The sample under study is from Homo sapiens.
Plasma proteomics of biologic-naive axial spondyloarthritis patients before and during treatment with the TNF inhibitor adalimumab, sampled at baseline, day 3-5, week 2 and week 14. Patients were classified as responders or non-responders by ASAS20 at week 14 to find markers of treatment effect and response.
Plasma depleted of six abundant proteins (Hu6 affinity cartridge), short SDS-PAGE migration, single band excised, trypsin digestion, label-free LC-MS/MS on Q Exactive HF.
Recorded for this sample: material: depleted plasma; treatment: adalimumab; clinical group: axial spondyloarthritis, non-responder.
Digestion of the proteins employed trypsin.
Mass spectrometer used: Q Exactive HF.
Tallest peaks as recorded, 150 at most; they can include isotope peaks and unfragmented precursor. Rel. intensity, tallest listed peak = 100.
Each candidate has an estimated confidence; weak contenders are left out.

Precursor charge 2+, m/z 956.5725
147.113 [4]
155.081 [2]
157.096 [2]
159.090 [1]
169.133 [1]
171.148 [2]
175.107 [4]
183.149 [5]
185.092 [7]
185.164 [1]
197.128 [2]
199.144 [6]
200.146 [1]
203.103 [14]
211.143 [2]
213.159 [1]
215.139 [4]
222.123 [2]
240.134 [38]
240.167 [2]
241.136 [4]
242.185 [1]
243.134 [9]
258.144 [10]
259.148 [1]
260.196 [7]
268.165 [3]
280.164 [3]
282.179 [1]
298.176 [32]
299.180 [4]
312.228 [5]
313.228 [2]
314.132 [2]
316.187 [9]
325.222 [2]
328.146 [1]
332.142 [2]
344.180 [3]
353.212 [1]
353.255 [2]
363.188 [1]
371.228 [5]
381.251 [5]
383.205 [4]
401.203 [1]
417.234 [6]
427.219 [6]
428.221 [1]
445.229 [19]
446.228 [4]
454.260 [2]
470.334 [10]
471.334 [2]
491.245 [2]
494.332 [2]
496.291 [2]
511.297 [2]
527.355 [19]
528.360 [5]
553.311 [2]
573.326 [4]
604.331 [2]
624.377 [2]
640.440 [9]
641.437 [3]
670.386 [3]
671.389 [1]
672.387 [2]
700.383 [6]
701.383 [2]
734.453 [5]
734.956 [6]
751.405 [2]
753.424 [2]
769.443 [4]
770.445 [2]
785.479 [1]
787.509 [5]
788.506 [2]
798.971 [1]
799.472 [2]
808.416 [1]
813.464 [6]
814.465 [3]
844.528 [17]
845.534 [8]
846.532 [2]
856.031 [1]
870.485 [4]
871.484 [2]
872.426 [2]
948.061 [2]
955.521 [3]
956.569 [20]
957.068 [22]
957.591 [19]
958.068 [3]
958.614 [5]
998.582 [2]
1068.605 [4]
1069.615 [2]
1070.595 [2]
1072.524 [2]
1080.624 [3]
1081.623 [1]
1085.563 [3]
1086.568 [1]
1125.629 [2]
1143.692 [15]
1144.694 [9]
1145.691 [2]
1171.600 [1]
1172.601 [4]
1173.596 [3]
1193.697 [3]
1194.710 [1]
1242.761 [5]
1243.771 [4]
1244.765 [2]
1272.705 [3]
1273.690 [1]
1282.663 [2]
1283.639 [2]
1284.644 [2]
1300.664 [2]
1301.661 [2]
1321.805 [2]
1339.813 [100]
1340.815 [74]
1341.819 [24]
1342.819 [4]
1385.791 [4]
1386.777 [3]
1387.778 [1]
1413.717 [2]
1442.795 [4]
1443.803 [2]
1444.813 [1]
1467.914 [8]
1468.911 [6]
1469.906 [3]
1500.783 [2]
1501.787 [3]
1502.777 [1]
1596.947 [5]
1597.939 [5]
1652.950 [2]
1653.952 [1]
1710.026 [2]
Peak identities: 147.113 is y1+, 260.196 is y2+, 470.334 is y4+, 527.355 is y5+, 640.440 is y6+, 787.509 is y7+, 844.528 is y8+, 1143.692 is y10+, 1242.761 is y11+, 1339.813 is y12+, 1467.914 is y13+, 734.453 is y13++, 1596.947 is y14+, 798.971 is y14++, 1710.026 is y15+, 203.103 is b2+, 316.187 is b3+, 445.229 is b4+, 573.326 is b5+, 769.443 is b7+, 1068.605 is b9+, 1125.629 is b10+, 1272.705 is b11+, 1385.791 is b12+, 1442.795 is b13+, 1652.950 is b15+, 242.185 is y2-H2O+, 185.092 is b2-H2O+, 298.176 is b3-H2O+, 427.219 is b4-H2O+, 175.107 is a2+, 417.234 is a4+, 948.061 is p-NH3++, 956.569 is p++, 155.081 is int. GP, 169.133 is int. PV-CO, 183.149 is int. PI-CO, 197.128 is int. PV, 211.143 is int. PI, 215.139 is int. TI, 240.134 is int. EK-H2O, 243.134 is int. IE, 258.144 is int. EK, 268.165 is int. LGP, 325.222 is int. KPV, 344.180 is int. TIE, 371.228 is int. IEK, 381.251 is int. LGPI, 383.205 is int. PVW, 496.291 is int. PVWL, 553.311 is int. PVWLG, 700.383 is int. PVWLGF, 159.090 is imm(W), 241.136 is int. EK-H2O M+1, 259.148 is int. EK M+1, 299.180 is b3-H2O+ M+1, 428.221 is b4-H2O+ M+1, 446.228 is b4+ M+1, 471.334 is y4+ M+1, 528.360 is y5+ M+1, 701.383 is int. PVWLGF M+1, 734.956 is y13++ M+1, 770.445 is b7+ M+1, 788.506 is y7+ M+1, 845.534 is y8+ M+1, 846.532 is y8+ M+2, 957.068 is p++ M+1, 1069.615 is b9+ M+1, 1144.694 is y10+ M+1, 1145.691 is y10+ M+2, 1243.771 is y11+ M+1, 1244.765 is y11+ M+2, 1340.815 is y12+ M+1, 1341.819 is y12+ M+2, 1342.819 is y12+ M+3, 1443.803 is b13+ M+1, 1444.813 is b13+ M+2, 1468.911 is y13+ M+1, 1469.906 is y13+ M+2, 1597.939 is y14+ M+1, 1653.952 is b15+ M+1
Likeliest peptide: TTIEKPVWLGFLGPIIK - 99%
PTMs: none
Molecular formula: C94H150N20O22
Calculated mass: 1911.1234 Da
Error: +3.7 ppm
Intensity explained: 80%
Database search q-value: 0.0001
Protein: Ceruloplasmin (CP, P00450)
Location: 82-98
Taxon: Homo sapiens
Order not shown by the fragments: W8-L9, P14-I15